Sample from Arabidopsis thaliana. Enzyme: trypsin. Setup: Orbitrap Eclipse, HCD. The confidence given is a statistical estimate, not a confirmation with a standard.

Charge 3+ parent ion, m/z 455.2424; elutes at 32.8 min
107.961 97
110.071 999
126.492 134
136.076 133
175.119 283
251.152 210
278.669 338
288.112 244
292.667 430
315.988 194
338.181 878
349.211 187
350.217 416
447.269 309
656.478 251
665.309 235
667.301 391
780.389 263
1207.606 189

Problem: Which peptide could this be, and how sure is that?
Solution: HLVPHLVDDYR - 99%

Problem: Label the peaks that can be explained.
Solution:
- 110.07: Imm-H
- 136.08: Imm-Y
- 175.12: y1
- 251.15: b2
- 292.67: b5^2
- 338.18: y2
- 349.21: b6^2
- 350.22: b3
- 447.27: b4
- 667.30: y5
- 780.39: y6

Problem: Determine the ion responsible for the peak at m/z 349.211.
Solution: m/z 349.211 is identified as b6^2, representing the first 6 residues (HLVPHL), charge 2+.

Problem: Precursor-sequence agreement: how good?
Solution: The m/z calculates to 455.2421, so the error is +0.7 ppm.

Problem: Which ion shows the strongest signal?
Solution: The peak at m/z 110.071 is the ion Imm-H, which here means the immonium ion of histidine.

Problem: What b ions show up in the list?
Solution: b2, b3, b4, b5 and b6.